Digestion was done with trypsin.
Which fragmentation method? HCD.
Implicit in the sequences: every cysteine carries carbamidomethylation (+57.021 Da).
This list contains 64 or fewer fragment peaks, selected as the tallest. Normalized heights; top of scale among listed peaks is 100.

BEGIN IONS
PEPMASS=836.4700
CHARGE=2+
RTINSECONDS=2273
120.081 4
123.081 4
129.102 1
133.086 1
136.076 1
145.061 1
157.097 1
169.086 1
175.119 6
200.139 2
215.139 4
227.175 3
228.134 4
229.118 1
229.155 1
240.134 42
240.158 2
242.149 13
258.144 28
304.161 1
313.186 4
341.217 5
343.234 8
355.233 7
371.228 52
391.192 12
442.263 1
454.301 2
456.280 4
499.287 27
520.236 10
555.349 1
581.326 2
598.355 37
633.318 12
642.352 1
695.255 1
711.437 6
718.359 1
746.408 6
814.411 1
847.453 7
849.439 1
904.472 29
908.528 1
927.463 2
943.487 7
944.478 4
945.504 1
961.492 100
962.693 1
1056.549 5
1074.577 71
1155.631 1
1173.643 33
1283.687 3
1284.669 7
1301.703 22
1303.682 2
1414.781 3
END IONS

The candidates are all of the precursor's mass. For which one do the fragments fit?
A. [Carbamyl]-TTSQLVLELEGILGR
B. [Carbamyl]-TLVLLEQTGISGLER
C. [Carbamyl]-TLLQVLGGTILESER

Option C. Series b and y, matched ions: 2 for A, 5 for B and 19 for C.

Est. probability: 0.99
Identified fragments: [(961.49, "y9"), (1074.58, "y10"), (371.23, "b3"), (240.13, "b2-18"), (598.36, "b5"), (1173.64, "y11"), (904.47, "y8"), (258.14, "b2"), (499.29, "b4"), (1301.70, "y12"), (242.15, "int. LQ"), (633.32, "y5"), (391.19, "y3"), (520.24, "y4"), (343.23, "a3"), (355.23, "int. LLQ"), (847.45, "y7"), (1284.67, "y12-17"), (943.49, "y9-18"), (746.41, "y6"), (175.12, "y1"), (711.44, "b6"), (341.22, "int. LQV"), (228.13, "int. QV"), (215.14, "int. TI"), (1283.69, "y12-18"), (227.18, "int. LL"), (1414.78, "y13"), (200.14, "int. QV-28"), (454.30, "int. LLQV"), (581.33, "b5-17"), (304.16, "y2"), (1155.63, "y11-18"), (642.35, "y12-18^2+"), (145.06, "b1")]